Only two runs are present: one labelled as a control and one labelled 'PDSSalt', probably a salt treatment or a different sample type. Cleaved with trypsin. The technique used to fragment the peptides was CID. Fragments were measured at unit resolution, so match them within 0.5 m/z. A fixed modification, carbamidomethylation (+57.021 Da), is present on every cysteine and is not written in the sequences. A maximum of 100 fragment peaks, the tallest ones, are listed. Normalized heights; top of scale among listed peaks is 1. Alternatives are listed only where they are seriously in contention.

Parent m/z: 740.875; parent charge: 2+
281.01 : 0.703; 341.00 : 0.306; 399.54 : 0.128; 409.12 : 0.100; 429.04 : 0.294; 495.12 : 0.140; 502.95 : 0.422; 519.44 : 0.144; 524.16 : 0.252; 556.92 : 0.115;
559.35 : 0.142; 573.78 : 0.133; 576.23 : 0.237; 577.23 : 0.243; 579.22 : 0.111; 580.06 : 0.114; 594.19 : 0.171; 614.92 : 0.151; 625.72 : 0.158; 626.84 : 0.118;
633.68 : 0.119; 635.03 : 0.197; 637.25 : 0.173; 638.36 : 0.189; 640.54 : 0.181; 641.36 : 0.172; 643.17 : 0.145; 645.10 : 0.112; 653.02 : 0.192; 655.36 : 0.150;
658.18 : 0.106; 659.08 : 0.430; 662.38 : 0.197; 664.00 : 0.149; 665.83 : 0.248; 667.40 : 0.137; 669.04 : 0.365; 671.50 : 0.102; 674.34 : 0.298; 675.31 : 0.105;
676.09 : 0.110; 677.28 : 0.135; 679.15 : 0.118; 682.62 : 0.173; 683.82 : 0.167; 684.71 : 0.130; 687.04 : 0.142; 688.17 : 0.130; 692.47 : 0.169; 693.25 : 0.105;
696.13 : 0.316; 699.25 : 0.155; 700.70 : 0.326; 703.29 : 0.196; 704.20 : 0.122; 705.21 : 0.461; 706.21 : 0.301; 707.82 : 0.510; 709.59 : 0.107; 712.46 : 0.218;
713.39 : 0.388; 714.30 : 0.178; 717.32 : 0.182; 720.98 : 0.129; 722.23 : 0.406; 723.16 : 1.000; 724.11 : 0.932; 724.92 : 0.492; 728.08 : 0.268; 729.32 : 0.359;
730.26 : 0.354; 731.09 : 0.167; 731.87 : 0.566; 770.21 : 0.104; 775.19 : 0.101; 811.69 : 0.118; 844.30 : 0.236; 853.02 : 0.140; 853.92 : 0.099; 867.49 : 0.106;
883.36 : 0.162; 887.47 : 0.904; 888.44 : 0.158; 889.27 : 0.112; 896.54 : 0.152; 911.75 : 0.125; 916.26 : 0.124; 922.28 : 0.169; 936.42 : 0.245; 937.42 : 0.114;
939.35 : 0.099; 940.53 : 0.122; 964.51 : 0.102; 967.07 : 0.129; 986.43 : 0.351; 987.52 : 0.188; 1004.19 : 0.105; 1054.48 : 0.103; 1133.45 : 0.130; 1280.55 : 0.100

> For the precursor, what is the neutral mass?
Subtract 1.00728 from the m/z and multiply the result by 2: 1479.735 Da.

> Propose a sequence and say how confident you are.
SLFFVYSLDYAR, 99%

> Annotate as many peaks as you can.
409.12 -> y3; 495.12 -> b4; 524.16 -> y4; 576.23 -> b5-H2O; 594.19 -> b5; 637.25 -> y5; 731.87 -> parent-H2O++; 844.30 -> b7; 887.47 -> y7; 888.44 -> y7 isotope; 939.35 -> b8-H2O; 986.43 -> y8; 987.52 -> y8 isotope; 1054.48 -> b9-H2O; 1133.45 -> y9; 1280.55 -> y10

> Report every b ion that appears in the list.
b4, b5 and b7.